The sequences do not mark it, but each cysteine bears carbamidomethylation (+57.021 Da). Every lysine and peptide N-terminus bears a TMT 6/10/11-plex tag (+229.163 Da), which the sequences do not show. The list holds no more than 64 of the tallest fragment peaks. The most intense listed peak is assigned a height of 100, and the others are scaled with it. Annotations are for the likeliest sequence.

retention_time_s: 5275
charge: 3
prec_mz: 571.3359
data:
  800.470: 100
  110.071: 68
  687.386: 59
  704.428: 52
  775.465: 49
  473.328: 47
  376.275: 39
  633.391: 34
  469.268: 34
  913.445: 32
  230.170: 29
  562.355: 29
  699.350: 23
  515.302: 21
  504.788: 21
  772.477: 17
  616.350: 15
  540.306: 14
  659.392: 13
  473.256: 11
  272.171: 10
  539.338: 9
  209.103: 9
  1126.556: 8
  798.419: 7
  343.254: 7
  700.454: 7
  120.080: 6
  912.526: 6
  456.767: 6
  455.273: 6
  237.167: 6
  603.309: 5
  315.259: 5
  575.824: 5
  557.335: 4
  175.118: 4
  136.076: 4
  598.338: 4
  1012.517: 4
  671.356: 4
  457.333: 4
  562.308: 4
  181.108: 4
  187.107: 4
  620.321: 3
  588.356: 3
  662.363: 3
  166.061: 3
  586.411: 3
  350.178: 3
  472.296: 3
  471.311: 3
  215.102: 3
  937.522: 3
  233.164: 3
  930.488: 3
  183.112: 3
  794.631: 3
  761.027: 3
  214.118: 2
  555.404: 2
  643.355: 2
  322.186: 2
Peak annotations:
- 376.275: y1 +K
- 562.355: y2 +W
- 633.391: y3 +A
- 704.428: y4 +A
- 775.465: y5 +A
- 912.526: y6 +H
- 456.767: y6^2
- 343.254: b1 +L
- 515.302: b3 +GD
- 616.350: b4 +T
- 687.386: b5 +A
- 800.470: b6 +L
- 937.522: b7 +H
- 469.268: b7^2
- 504.788: b8^2 +A
- 540.306: b9^2 +A
- 575.824: b10^2 +A
- 598.338: b4-H2O
- 315.259: a1
- 588.356: a4
- 659.392: a5
- 772.477: a6
- 181.108: internal HA-CO
- 209.103: internal HA
- 214.118: internal AAA
- 322.186: internal ALH
- 110.071: immonium H
- 230.170: intact tag
Candidate: LGDTALHAAAWK
Conf.: confident, 99%
Molecular formula: C73[13C]8H128N18[15N]2O20
Theoretical neutral mass: 1710.9823 Da
Error: +2.1 ppm
Share of listed intensity explained: 72%
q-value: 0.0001
Residues whose order the peaks leave open: G2-D3

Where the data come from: Sample from Felis catus. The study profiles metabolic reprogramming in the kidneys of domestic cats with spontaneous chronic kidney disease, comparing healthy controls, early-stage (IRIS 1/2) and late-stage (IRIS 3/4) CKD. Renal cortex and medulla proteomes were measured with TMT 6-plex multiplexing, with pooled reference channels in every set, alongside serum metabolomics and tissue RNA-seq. Recorded for this sample: material: kidney medulla. Enzymatic digestion was performed using trypsin. These spectra were measured on Orbitrap Fusion Lumos.